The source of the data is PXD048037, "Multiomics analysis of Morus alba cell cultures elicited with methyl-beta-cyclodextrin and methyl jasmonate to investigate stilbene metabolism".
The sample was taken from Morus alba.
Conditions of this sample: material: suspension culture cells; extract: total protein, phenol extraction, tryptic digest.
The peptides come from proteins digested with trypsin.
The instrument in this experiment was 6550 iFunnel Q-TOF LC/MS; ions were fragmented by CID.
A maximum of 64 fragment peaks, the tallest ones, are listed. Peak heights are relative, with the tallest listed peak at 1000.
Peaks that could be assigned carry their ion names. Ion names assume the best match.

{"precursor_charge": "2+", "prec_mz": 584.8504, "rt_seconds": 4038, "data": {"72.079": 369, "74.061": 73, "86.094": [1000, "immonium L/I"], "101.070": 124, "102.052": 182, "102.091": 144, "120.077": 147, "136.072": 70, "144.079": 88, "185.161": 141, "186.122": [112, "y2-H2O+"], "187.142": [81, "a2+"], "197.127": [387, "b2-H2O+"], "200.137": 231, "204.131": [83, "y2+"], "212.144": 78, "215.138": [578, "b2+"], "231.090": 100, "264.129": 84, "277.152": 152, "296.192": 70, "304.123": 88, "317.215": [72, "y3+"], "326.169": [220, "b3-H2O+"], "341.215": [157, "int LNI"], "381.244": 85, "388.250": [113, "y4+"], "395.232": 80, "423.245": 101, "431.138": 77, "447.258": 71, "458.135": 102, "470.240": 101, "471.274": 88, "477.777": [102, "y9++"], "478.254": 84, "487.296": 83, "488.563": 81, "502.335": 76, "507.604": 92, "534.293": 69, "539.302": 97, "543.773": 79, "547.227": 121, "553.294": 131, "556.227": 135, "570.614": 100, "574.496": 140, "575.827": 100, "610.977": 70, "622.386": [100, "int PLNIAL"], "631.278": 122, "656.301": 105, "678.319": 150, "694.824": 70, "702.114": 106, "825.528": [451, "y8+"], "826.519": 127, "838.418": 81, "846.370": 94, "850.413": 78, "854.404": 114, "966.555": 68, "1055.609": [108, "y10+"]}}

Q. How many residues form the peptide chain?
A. The peptide has 11 residues.

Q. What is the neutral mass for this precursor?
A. The m/z less the proton mass (1.00728), all multiplied by 2, is 1167.686 Da.

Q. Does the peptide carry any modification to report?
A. No modifications to list.

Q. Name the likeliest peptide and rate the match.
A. LTEPLNIALGK
ID confidence: 0.99

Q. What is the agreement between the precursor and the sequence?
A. m/z calculated: 584.8504. Resulting error: -0.1 ppm.

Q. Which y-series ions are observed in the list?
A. y2, y3, y4, y8, y9 and y10.